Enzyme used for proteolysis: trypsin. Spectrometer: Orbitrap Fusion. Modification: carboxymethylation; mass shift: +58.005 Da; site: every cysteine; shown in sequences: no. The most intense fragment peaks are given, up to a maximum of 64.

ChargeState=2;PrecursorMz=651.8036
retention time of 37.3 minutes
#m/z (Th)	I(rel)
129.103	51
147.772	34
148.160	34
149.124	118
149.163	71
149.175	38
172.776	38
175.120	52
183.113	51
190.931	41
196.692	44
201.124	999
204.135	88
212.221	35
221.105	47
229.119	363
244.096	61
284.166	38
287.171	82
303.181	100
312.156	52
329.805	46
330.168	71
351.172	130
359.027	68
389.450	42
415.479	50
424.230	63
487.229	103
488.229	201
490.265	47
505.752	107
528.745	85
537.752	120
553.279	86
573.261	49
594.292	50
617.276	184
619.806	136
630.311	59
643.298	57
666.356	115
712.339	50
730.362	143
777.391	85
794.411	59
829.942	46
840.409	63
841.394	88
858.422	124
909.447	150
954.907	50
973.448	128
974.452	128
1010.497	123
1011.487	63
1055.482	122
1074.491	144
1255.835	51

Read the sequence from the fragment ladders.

The precursor at m/z 651.8036 with charge 2+ has a neutral mass of 1301.593 Da.

Stepping through the y ions from the C-terminus, beginning from water plus a proton (19.018):
y2 204.135: +185.117 = tentatively G + K, order unknown
y3 351.172: +147.037 = M(+15.99)
y4 488.229: +137.057 = H
y5 617.276: +129.047 = E
y6 730.362: +113.086 = L/I
y7 858.422: +128.060 = Q
y8 973.448: +115.026 = D
y9 1074.491: +101.043 = T
Step from the last y ion to MH+: 228.11 = tentatively D + L/I, or E + V, or M + P, order unknown

b series, read from the N-terminus, starting from a proton (1.007):
b2 229.119: +228.112 = tentatively D + L/I, or E + V, or M + P, order unknown
b3 330.168: +101.049 = T
b5 573.261: +243.093 = tentatively D + Q, or E + N, or G + W, order unknown

These steps get as far as <228.112>TDQLEHM(+15.99)<185.117>, leaving the gaps open. Mass does not tell L from I, so L stands for either.

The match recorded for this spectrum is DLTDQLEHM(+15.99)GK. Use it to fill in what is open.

DL accounts for the 228.112 gap (calc. 228.111).
GK accounts for the 185.117 gap (calc. 185.116).
Its calculated mass is 1301.592 Da, and the precursor gives 1301.593.

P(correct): 99%
Assignments:
204.14 → y2
351.17 → y3
488.23 → y4
617.28 → y5
730.36 → y6
858.42 → y7
973.45 → y8
487.23 → y8++
1074.49 → y9
537.75 → y9++
594.29 → y10++
229.12 → b2
330.17 → b3
573.26 → b5
129.10 → y1-H2O
287.17 → y3-CH4SO
424.23 → y4-CH4SO
553.28 → y5-CH4SO
712.34 → y6-H2O
840.41 → y7-H2O
841.39 → y7-NH3
909.45 → y8-CH4SO
1010.50 → y9-CH4SO
505.75 → y9-CH4SO++
528.75 → y9-H2O++
312.16 → b3-H2O
201.12 → a2
619.81 → precursor-CH4SO++
643.30 → precursor-NH3++
244.10 → internal DQ
974.45 → y8 13C